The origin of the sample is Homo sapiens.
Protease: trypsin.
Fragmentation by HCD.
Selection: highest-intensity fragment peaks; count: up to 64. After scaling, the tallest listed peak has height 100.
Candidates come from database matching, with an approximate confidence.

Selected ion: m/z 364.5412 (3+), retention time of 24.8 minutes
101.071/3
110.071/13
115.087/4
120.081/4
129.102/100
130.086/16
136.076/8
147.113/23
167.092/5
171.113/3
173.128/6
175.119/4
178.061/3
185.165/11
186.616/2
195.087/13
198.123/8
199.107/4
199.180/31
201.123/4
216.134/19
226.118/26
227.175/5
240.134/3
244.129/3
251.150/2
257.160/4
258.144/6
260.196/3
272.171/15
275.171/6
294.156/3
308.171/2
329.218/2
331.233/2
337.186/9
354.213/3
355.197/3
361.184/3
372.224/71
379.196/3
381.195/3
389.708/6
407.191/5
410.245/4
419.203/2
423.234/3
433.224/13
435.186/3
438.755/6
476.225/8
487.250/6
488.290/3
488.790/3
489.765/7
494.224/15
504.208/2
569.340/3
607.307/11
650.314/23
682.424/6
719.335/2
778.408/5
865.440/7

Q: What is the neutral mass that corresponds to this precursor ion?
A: Take the m/z, subtract 1.00728, multiply what remains by 3, and you get 1090.602 Da.

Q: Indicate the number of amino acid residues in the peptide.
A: Residue count: 9.

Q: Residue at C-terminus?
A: K (lysine).

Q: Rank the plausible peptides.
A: LLSKYDPQK - 99%

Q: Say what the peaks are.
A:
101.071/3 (imm. Q)
110.071/13 (n/a)
115.087/4 (n/a)
120.081/4 (n/a)
129.102/100 (y1-H2O)
130.086/16 (y1-NH3)
136.076/8 (imm. Y)
147.113/23 (y1)
167.092/5 (n/a)
171.113/3 (n/a)
173.128/6 (int LS-CO)
175.119/4 (n/a)
178.061/3 (n/a)
185.165/11 (n/a)
186.616/2 (y3^2)
195.087/13 (n/a)
198.123/8 (int PQ-CO)
199.107/4 (n/a)
199.180/31 (a2)
201.123/4 (int LS)
216.134/19 (int SK)
226.118/26 (int PQ)
227.175/5 (b2)
240.134/3 (n/a)
244.129/3 (y4^2)
251.150/2 (n/a)
257.160/4 (y2-H2O)
258.144/6 (y2-NH3)
260.196/3 (n/a)
272.171/15 (n/a)
275.171/6 (y2)
294.156/3 (n/a)
308.171/2 (n/a)
329.218/2 (int LSK)
331.233/2 (n/a)
337.186/9 (n/a)
354.213/3 (y3-H2O)
355.197/3 (y3-NH3)
361.184/3 (int SKY-H2O)
372.224/71 (y3)
379.196/3 (int SKY)
381.195/3 (y6-NH3^2)
389.708/6 (y6^2)
407.191/5 (int KYD)
410.245/4 (n/a)
419.203/2 (n/a)
423.234/3 (n/a)
433.224/13 (y7^2)
435.186/3 (n/a)
438.755/6 (n/a)
476.225/8 (n/a)
487.250/6 (y4)
488.290/3 (n/a)
488.790/3 (n/a)
489.765/7 (y8^2)
494.224/15 (int SKYD)
504.208/2 (int YDPQ)
569.340/3 (n/a)
607.307/11 (n/a)
650.314/23 (y5)
682.424/6 (n/a)
719.335/2 (n/a)
778.408/5 (y6)
865.440/7 (y7)

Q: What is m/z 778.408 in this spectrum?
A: The peak at m/z 778.408 is assigned to y6, which represents the last 6 residues (KYDPQK), charge 1+.

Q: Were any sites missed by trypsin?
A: Yes, 1: after K4.